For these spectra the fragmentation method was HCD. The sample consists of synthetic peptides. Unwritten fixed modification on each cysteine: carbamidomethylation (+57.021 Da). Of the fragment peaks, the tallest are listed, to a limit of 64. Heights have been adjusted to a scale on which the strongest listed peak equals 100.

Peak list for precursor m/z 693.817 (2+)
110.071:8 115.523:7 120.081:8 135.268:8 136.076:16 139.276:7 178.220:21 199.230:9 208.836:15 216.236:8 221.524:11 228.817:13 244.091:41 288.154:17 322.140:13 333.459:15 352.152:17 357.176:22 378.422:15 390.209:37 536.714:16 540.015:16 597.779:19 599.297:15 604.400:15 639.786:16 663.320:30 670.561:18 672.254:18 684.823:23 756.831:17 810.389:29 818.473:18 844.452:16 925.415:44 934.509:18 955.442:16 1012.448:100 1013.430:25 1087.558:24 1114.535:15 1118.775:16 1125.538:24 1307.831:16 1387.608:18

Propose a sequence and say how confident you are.
#1 SSSLSDFSWSQR (confidence 0.99)

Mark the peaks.
  120.081 immonium F
  244.091 b3-H2O
  288.154 int SSL
  357.176 b4-H2O
  390.209 y3
  597.779 y10-H2O 2+
  663.320 y5
  810.389 y6
  925.415 y7
  1012.448 y8
  1125.538 y9

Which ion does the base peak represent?
For m/z 1012.448, the assignment is y8: the last 8 residues (SDFSWSQR), charge 1+.

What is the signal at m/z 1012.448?
m/z 1012.448 corresponds to y8, i.e. the last 8 residues (SDFSWSQR), charge 1+.